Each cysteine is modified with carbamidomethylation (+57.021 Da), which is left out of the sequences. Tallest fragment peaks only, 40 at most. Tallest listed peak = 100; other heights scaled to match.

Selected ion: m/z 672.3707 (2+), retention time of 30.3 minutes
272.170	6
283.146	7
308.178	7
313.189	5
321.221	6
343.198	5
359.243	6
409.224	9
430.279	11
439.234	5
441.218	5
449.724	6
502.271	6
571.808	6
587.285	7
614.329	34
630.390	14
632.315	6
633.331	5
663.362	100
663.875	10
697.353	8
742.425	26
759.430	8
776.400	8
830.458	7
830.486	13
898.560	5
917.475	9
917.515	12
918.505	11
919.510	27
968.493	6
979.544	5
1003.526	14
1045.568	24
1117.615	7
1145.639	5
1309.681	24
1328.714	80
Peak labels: prec-H2O^2 at 663.362, y(10) at 1045.568, y(6) at 630.390, y(8) at 830.486, y(9) at 917.515, y(4) at 430.279, b(4)-H2O at 409.224, y(7) at 759.430, y(3) at 359.243
Top hit: QAVQSAQ(+0.98)SLALAR
Confidence: 0.98
Monoisotopic mass: 1342.7205 Da
Share of listed intensity explained: 35%
Bond coverage: 7 of 12
Source protein: Chaperone protein ClpB (clpB, Q9A9T4)
Residues: 12-24
Protein's organism: Caulobacter vibrioides
Residues whose order the peaks leave open: Q1-V3, S8-L9, L11-R13

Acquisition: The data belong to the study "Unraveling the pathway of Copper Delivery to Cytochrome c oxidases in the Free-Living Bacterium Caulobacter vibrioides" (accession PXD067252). Sample from Caulobacter vibrioides NA1000. The digest was prepared with trypsin. These spectra were measured on timsTOF Pro.